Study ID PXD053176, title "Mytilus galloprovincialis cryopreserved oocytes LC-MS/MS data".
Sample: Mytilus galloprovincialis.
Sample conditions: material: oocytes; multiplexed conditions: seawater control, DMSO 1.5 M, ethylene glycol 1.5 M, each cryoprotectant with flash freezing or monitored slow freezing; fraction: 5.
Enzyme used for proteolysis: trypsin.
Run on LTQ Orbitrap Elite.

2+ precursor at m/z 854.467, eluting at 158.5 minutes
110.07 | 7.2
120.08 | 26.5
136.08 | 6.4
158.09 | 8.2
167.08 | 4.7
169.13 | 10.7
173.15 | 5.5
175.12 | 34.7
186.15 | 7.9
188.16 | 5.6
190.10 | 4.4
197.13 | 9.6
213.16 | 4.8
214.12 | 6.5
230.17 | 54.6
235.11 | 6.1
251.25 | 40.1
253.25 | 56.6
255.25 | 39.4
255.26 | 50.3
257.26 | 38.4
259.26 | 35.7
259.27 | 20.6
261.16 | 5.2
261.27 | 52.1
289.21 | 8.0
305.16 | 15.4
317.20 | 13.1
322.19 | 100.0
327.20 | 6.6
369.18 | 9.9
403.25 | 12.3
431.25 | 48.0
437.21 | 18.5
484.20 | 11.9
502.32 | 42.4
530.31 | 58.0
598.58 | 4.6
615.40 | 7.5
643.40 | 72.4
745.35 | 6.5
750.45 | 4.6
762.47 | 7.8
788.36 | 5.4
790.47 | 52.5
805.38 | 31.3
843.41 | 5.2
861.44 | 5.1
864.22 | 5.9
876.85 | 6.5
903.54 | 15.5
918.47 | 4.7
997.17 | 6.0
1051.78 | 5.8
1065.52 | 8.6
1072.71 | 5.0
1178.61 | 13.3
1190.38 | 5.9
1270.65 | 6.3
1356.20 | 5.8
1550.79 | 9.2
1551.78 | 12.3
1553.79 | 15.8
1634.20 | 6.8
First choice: (tmt)-SNVLFIPVGDDFR, probability 99%
Formula: C76[13C]4H123N18[15N]O22; Share of listed intensity explained: 59%; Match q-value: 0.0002; Organism: Mytilus galloprovincialis; Precursor neutral mass: 1706.919 Da; Order not shown by the fragments: P7-D10
Peak assignments: y1 at 175.12, y2 at 322.19, y3 at 437.21, y7 at 805.38, y8 at 918.47, y10 at 1178.61, b1 at 317.20, b2 at 431.25, b3 at 530.31, b4 at 643.40, b5 at 790.47, b6 at 903.54, y1-NH3 at 158.09, y2-NH3 at 305.16, y7-NH3 at 788.36, a1 at 289.21, a2 at 403.25, a3 at 502.32, a4 at 615.40, a5 at 762.47, internal PV-CO at 169.13, internal PV at 197.13, internal VL at 213.16, internal NV at 214.12, internal LF at 261.16, internal NVL at 327.20, internal PVGD at 369.18, internal PVGDD at 484.20, imm F at 120.08, whole tag at 230.17